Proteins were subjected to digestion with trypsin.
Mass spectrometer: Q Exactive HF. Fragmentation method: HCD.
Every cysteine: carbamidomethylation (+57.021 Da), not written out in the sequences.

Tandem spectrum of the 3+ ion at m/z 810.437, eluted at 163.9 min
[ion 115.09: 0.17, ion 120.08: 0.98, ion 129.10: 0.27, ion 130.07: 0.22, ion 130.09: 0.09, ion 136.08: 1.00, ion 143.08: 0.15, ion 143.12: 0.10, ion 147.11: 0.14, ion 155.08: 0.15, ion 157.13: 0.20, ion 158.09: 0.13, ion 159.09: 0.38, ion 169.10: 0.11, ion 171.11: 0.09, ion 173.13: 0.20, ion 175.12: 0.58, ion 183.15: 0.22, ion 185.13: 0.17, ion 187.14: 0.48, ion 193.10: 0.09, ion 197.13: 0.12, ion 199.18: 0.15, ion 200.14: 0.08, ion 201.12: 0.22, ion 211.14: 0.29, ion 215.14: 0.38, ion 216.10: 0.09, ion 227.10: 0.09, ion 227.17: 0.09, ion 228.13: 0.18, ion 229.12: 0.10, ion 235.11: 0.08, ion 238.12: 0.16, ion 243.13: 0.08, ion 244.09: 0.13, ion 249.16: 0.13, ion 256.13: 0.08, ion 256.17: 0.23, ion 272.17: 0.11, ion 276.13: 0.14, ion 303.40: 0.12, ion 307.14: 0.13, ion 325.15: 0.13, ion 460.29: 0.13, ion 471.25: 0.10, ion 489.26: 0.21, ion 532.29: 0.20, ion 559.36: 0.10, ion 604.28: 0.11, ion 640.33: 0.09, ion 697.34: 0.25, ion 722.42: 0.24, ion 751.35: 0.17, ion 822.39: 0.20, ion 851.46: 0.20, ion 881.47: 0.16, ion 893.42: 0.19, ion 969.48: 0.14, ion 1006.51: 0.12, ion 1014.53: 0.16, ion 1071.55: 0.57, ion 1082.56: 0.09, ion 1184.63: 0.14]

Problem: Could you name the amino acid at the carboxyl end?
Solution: R (arginine).

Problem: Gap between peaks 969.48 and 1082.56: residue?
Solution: Subtraction gives 113.08, which matches the residue mass of leucine or isoleucine (L/I) (113.08).

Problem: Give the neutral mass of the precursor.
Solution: The value is 2428.289 Da, the product of (m/z − 1.00728) and 3.

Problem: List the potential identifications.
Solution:
#1 IPPKMDTWLYLGYEYVTALR (prob. 0.99)

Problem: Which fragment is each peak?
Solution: 136.08 is immonium Y, 175.12 is y1, 1071.55 is y9, 159.09 is immonium W, 211.14 is b2, 722.42 is y6, 183.15 is a2, 851.46 is y7, 1014.53 is y8, 1184.63 is y10, 969.48 is b8, 158.09 is y1-NH3, 460.29 is y4, 559.36 is y5, 1082.56 is b9